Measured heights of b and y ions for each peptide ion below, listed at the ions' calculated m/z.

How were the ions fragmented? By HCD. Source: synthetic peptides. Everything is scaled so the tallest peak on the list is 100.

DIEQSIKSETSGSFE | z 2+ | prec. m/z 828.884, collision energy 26
<148.060, 20> <y_1>
<229.118, 29> <b_2>
<295.129, 100> <y_2>
<358.161, 20> <b_3>
<382.161, 10> <y_3>
<439.182, 10> <y_4>
<486.219, 15> <b_4>
<526.214, 17> <y_5>
<566.280, 3> <b_10 2+>
<573.251, 20> <b_5>
<609.796, 2> <b_11 2+>
<627.262, 11> <y_6>
<638.307, 4> <b_12 2+>
<650.307, 4> <y_12 2+>
<681.823, 8> <b_13 2+>
<686.336, 12> <b_6>
<714.828, 4> <y_13 2+>
<755.357, 4> <b_14 2+>
<756.305, 2> <y_7>
<814.430, 2> <b_7>
<843.337, 5> <y_8>
<901.463, 7> <b_8>
<971.432, 34> <y_9>
<1030.505, 17> <b_9>
<1084.516, 13> <y_10>
<1131.553, 16> <b_10>
<1171.548, 25> <y_11>
<1218.585, 6> <b_11>
<1275.606, 6> <b_12>
<1299.606, 8> <y_12>
<1362.638, 22> <b_13>
<1428.649, 6> <y_13>
<1509.707, 1> <b_14>

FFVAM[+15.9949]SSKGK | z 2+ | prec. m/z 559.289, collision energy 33
<147.113, 11> <y_1>
<204.134, 10> <y_2>
<295.144, 100> <b_2>
<327.168, 3> <y_6 2+>
<332.229, 7> <y_3>
<362.687, 10> <y_7 2+>
<394.213, 15> <b_3>
<412.221, 22> <y_8 2+>
<419.261, 6> <y_4>
<465.250, 3> <b_4>
<485.755, 18> <y_9 2+>
<506.293, 17> <y_5>
<612.285, 1> <b_5>
<653.329, 21> <y_6>
<724.366, 72> <y_7>
<823.434, 70> <y_8>
<970.503, 8> <y_9>

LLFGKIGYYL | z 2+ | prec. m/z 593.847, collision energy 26
<132.102, 6> <y_1>
<227.175, 39> <b_2>
<295.165, 9> <y_2>
<374.244, 2> <b_3>
<431.265, 1> <b_4>
<446.768, 1> <b_8 2+>
<458.229, 1> <y_3>
<480.763, 8> <y_8 2+>
<515.250, 1> <y_4>
<528.300, 1> <b_9 2+>
<537.305, 3> <y_9 2+>
<559.360, 1> <b_5>
<628.334, 3> <y_5>
<672.444, 1> <b_6>
<729.466, 1> <b_7>
<756.429, 3> <y_6>
<813.451, 24> <y_7>
<892.529, 11> <b_8>
<960.519, 100> <y_8>
<1055.592, 5> <b_9>
<1073.603, 7> <y_9>

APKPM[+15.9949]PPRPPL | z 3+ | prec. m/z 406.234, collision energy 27
<132.102, 1> <y_1>
<169.097, 3> <b_2>
<229.155, 4> <y_2>
<271.144, 4> <b_5 2+>
<319.670, 1> <b_6 2+>
<326.207, 7> <y_3>
<338.711, 9> <y_6 2+>
<394.245, 1> <b_4>
<412.228, 2> <y_7 2+>
<446.247, 18> <b_8 2+>
<460.755, 84> <y_8 2+>
<482.309, 4> <y_4>
<494.773, 12> <b_9 2+>
<524.802, 36> <y_9 2+>
<541.280, 3> <b_5>
<543.300, 1> <b_10 2+>
<573.329, 100> <y_10 2+>
<579.361, 30> <y_5>
<676.414, 58> <y_6>
<823.449, 2> <y_7>
<920.502, 31> <y_8>

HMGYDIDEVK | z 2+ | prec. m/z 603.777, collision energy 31
<147.113, 41> <y_1>
<246.181, 41> <y_2>
<269.107, 92> <b_2>
<326.128, 6> <b_3>
<359.155, 1> <b_6 2+>
<375.224, 13> <y_3>
<416.668, 1> <b_7 2+>
<489.191, 8> <b_4>
<490.251, 17> <y_4>
<603.335, 26> <y_5>
<604.218, 10> <b_5>
<717.302, 13> <b_6>
<718.362, 8> <y_6>
<832.329, 40> <b_7>
<881.425, 7> <y_7>
<938.447, 100> <y_8>
<961.372, 59> <b_8>
<1060.440, 14> <b_9>
<1069.487, 60> <y_9>

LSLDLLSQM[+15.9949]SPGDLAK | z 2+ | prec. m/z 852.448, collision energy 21
<147.113, 22> <y_1>
<201.123, 7> <b_2>
<218.150, 26> <y_2>
<314.207, 3> <b_3>
<331.234, 17> <y_3>
<429.234, 32> <b_4>
<446.261, 4> <y_4>
<503.282, 4> <y_5>
<542.318, 46> <b_5>
<581.792, 3> <y_11 2+>
<600.335, 62> <y_6>
<638.334, 6> <y_12 2+>
<655.403, 40> <b_6>
<687.367, 45> <y_7>
<695.848, 8> <y_13 2+>
<742.435, 9> <b_7>
<752.390, 21> <y_14 2+>
<795.906, 5> <y_15 2+>
<834.403, 37> <y_8>
<870.493, 11> <b_8>
<962.461, 23> <y_9>
<1017.529, 15> <b_9>
<1049.493, 100> <y_10>
<1104.561, 17> <b_10>
<1162.577, 37> <y_11>
<1201.613, 1> <b_11>
<1258.635, 2> <b_12>
<1275.661, 9> <y_12>
<1373.662, 6> <b_13>
<1390.688, 7> <y_13>
<1486.746, 8> <b_14>
<1503.772, 1> <y_14>
<1557.783, 7> <b_15>

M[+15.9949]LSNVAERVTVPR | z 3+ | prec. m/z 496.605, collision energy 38
<175.119, 18> <y_1>
<186.124, 5> <y_3 2+>
<261.127, 9> <b_2>
<272.172, 17> <y_2>
<364.232, 17> <y_6 2+>
<371.240, 5> <y_3>
<428.754, 8> <y_7 2+>
<464.272, 32> <y_8 2+>
<472.288, 12> <y_4>
<513.806, 17> <y_9 2+>
<570.828, 30> <y_10 2+>
<614.344, 100> <y_11 2+>
<670.886, 21> <y_12 2+>

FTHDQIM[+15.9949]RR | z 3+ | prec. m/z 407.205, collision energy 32
<166.114, 4> <y_2 2+>
<175.119, 100> <y_1>
<249.123, 17> <b_2>
<331.220, 9> <y_2>
<360.203, 52> <y_5 2+>
<417.716, 75> <y_6 2+>
<486.246, 96> <y_7 2+>
<501.209, 9> <b_4>
<536.769, 66> <y_8 2+>
<629.268, 6> <b_5>
<834.425, 8> <y_6>

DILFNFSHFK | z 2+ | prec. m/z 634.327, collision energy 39
<147.113, 100> <y_1>
<229.118, 60> <b_2>
<294.181, 23> <y_2>
<342.202, 9> <b_3>
<431.240, 16> <y_3>
<518.272, 17> <y_4>
<665.341, 10> <y_5>
<779.383, 23> <y_6>
<926.452, 25> <y_7>
<1039.536, 12> <y_8>

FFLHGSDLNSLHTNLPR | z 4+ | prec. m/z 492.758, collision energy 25
<175.119, 1> <y_1>
<272.172, 6> <y_2>
<273.147, 3> <b_4 2+>
<295.144, 9> <b_2>
<300.677, 1> <y_5 2+>
<301.658, 2> <b_5 2+>
<313.179, 1> <y_8 3+>
<345.174, 1> <b_6 2+>
<351.193, 1> <y_9 3+>
<369.206, 14> <y_6 2+>
<385.256, 2> <y_3>
<388.888, 1> <y_10 3+>
<402.687, 9> <b_7 2+>
<408.228, 1> <b_3>
<425.748, 5> <y_7 2+>
<456.241, 1> <y_12 3+>
<456.895, 2> <b_12 3+>
<459.229, 2> <b_8 2+>
<469.264, 19> <y_8 2+>
<475.248, 1> <y_13 3+>
<490.577, 1> <b_13 3+>
<499.299, 7> <y_4>
<516.251, 2> <b_9 2+>
<520.934, 45> <y_14 3+>
<526.286, 43> <y_9 2+>
<545.287, 2> <b_4>
<558.629, 81> <y_15 3+>
<559.767, 2> <b_10 2+>
<582.828, 11> <y_10 2+>
<600.346, 17> <y_5>
<602.309, 16> <b_5>
<607.652, 100> <y_16 3+>
<640.341, 7> <y_11 2+>
<683.857, 4> <y_12 2+>
<689.341, 1> <b_6>
<712.368, 28> <y_13 2+>
<737.405, 10> <y_6>
<780.898, 6> <y_14 2+>
<792.384, 1> <b_14 2+>
<804.367, 15> <b_7>
<850.489, 1> <y_7>
<917.452, 4> <b_8>
<937.521, 1> <y_8>
<1031.495, 1> <b_9>
<1051.564, 1> <y_9>
<1118.526, 1> <b_10>

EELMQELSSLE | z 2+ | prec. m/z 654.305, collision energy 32
<148.060, 100> <y_1>
<259.092, 25> <b_2>
<261.145, 62> <y_2>
<348.177, 8> <y_3>
<372.177, 31> <b_3>
<435.209, 10> <y_4>
<503.217, 9> <b_4>
<548.293, 5> <y_5>
<631.276, 19> <b_5>
<760.318, 62> <b_6>
<873.402, 19> <b_7>
<960.434, 3> <b_8>
<1047.466, 4> <b_9>

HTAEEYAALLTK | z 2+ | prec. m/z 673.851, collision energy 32
<147.113, 33> <y_1>
<239.114, 100> <b_2>
<248.160, 82> <y_2>
<310.151, 6> <b_3>
<361.245, 37> <y_3>
<366.153, 3> <b_6 2+>
<401.672, 17> <b_7 2+>
<437.190, 16> <b_8 2+>
<439.194, 8> <b_4>
<474.329, 19> <y_4>
<493.733, 5> <b_9 2+>
<545.366, 14> <y_5>
<568.236, 9> <b_5>
<616.403, 11> <y_6>
<731.299, 11> <b_6>
<779.466, 12> <y_7>
<802.337, 21> <b_7>
<873.374, 62> <b_8>
<908.509, 13> <y_8>
<986.458, 42> <b_9>
<1037.551, 14> <y_9>
<1099.542, 15> <b_10>
<1108.589, 49> <y_10>
<1200.589, 4> <b_11>
<1209.636, 37> <y_11>